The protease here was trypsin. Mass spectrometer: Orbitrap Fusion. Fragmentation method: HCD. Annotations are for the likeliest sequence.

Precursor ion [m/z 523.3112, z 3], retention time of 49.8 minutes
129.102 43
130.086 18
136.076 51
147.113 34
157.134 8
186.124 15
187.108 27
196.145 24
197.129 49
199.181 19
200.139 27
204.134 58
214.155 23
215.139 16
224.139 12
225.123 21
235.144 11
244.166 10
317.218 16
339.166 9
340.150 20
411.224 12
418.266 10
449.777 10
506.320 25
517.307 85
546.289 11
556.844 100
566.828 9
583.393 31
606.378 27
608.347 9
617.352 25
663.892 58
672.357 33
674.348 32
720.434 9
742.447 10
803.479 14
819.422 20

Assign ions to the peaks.
y1 +K: 147.113
y2 +G: 204.134
y3 +I: 317.218
y4 +T: 418.266
y7 +PNI: 742.447
y8 2+ +R: 449.777
y9 2+ +I: 506.320
y10 2+ +T: 556.844
y11 2+ +V: 606.378
y12 2+ +D: 663.892
y13 2+ +L: 720.434
y1-H2O: 129.102
y1-NH3: 130.086
y2-H2O: 186.124
y2-NH3: 187.108
b2-H2O: 224.139
b2-NH3: 225.123
b3-H2O: 339.166
b3-NH3: 340.150
b10-H2O 2+: 566.828
b11-H2O 2+: 617.352
a2: 214.155
precursor-H2O 3+: 517.307
int TI-H2O: 197.129
int TI: 215.139

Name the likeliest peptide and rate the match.
1. QLDVTIRPNITIGK | 99%